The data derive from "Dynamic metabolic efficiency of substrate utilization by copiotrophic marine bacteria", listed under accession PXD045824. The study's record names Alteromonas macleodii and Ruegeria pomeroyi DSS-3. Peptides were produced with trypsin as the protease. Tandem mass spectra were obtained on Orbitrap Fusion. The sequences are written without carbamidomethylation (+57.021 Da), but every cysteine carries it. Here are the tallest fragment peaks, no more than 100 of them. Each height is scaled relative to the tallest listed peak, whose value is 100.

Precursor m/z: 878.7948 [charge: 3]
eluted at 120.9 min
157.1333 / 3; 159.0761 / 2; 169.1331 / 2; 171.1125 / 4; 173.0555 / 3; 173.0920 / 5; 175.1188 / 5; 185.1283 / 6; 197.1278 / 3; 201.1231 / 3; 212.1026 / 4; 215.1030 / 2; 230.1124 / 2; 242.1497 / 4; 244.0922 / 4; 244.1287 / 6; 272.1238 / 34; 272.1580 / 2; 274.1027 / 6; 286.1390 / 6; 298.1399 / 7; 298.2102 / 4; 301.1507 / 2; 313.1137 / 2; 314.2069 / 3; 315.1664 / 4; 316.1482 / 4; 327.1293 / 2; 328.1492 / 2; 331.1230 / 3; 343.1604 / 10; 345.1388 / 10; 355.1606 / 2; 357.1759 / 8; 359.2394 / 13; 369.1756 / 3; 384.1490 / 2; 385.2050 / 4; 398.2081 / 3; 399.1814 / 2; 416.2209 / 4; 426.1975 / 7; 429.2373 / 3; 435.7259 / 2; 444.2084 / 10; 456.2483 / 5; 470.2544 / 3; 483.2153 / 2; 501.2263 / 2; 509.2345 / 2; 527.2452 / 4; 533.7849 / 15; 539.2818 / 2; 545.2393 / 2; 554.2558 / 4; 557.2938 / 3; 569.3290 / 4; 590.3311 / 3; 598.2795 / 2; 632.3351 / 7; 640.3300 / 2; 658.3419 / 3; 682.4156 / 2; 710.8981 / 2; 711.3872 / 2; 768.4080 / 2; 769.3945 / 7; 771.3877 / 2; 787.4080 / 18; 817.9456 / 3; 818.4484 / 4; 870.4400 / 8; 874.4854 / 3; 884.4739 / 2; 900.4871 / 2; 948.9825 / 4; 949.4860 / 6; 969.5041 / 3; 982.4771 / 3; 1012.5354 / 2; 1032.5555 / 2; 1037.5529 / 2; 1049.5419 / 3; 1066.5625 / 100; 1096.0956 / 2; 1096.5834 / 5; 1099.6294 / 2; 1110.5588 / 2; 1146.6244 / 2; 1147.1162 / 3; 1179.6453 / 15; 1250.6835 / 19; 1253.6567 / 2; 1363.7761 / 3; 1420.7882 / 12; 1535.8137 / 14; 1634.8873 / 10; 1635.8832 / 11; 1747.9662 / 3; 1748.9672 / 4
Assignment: GDVATGADSLIVDGLAIPVTHSADLAR
Estimated confidence: 99%
PTMs: none; Elemental formula: C113H188N32O40; Monoisotopic mass: 2633.3661 Da; Mass error: -1.3 ppm; Share of listed intensity explained: 78%; Backbone bonds with an ion: 19 of 26; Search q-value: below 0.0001; From protein: Glyceraldehyde-3-phosphate dehydrogenase, type I (gap-2, Q5LV27); Location: 57-83; Precursor neutral mass: 2633.363 Da; Stretches of unproven order: G1-D2, A7-L10, S22-D24, L25-A26
Identified fragments: int. TG at 159.0761 | int. PV-CO at 169.1331 | int. VA at 171.1125 | b2 at 173.0555 | int. AT at 173.0920 | y1 at 175.1188 | int. PV at 197.1278 | int. SL at 201.1231 | int. ATG-H2O at 212.1026 | int. DV at 215.1030 | int. ATG at 230.1124 | int. GLA at 242.1497 | int. GAD at 244.0922 | a3 at 244.1287 | b3 at 272.1238 | int. VAT at 272.1580 | int. ADS at 274.1027 | int. DVA at 286.1390 | int. DSL-H2O at 298.1399 | int. ATGA at 301.1507 | int. SLI at 314.2069 | a4 at 315.1664 | int. DSL at 316.1482 | int. GADS at 331.1230 | b4 at 343.1604 | int. TGAD at 345.1388 | int. DGLA at 357.1759 | y3 at 359.2394 | y7(2+) at 385.2050 | b5-H2O at 426.1975 | int. DSLI at 429.2373 | y8(2+) at 435.7259 | b5 at 444.2084 | b6-H2O at 483.2153 | b6 at 501.2263 | y10(2+) at 533.7849 | b7-H2O at 554.2558 | y11(2+) at 590.3311 | y6 at 632.3351 | y14(2+) at 710.8981 | y15(2+) at 768.4080 | y7 at 769.3945 | y16(2+) at 817.9456 | y16(2+) iso1 at 818.4484 | y8 at 870.4400 | y17(2+) at 874.4854 | y9 at 969.5041 | b11-H2O at 982.4771 | y10-NH3 at 1049.5419 | y10 at 1066.5625 | y22(2+) at 1096.0956 | y11 at 1179.6453 | y12 at 1250.6835 | y13 at 1363.7761 | y14 at 1420.7882 | y15 at 1535.8137 | y16 at 1634.8873 | y16 iso1 at 1635.8832 | y17 at 1747.9662 | y17 iso1 at 1748.9672
Apparently also in the isolation window: ALLAEAGLPNGFETTLHLPPPSYAR, charge 3, m/z 879.13; its peaks: b2 at 185.1283 | b3 at 298.2102 | b6 at 569.3290 | y7 at 787.4080 | y8 at 900.4871 | y9 at 1037.5529